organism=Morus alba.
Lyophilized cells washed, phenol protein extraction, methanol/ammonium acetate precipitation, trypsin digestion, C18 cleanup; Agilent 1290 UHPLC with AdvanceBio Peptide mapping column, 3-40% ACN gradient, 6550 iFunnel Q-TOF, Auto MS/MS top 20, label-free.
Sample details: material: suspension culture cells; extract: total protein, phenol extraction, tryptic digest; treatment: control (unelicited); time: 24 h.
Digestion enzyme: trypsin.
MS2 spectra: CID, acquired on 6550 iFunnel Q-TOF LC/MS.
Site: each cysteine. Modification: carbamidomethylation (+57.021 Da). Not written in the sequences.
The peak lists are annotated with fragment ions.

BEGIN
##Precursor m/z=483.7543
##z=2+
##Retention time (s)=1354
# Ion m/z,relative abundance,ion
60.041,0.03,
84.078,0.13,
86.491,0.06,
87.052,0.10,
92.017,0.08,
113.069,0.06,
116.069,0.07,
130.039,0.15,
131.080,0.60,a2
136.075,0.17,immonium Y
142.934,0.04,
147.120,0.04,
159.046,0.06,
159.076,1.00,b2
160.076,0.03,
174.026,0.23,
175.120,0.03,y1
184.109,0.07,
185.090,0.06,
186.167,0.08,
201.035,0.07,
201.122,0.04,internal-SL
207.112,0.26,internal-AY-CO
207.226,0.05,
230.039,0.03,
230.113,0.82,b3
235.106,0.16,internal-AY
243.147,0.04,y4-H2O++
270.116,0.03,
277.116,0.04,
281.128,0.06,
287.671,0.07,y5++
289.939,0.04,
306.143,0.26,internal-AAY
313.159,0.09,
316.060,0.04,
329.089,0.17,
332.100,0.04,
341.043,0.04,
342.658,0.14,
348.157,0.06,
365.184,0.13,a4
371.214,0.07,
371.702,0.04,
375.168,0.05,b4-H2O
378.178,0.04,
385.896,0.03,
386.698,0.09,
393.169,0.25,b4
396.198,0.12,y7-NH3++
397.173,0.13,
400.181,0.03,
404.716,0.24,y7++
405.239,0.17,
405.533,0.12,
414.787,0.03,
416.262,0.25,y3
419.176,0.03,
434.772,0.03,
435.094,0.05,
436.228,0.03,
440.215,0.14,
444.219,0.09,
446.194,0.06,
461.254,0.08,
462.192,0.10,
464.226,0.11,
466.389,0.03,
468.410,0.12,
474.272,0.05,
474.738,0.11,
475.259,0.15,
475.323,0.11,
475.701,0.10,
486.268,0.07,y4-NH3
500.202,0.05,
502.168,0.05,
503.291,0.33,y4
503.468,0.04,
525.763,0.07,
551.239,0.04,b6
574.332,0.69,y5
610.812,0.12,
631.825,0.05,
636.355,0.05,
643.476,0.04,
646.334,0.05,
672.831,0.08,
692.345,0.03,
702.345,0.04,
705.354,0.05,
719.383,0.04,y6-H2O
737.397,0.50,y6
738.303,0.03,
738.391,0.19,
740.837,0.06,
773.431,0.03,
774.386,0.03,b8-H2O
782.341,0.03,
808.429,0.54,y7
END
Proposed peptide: SAAYASLQR
Confidence: 0.99
Elemental formula: C41H67N13O14; Monoisotopic mass: 965.4930 Da; Backbone bonds with an ion: 6 of 8; Source protein: Heat shock protein STI (L484_019004, W9R4M6); Precursor neutral mass: 965.494 Da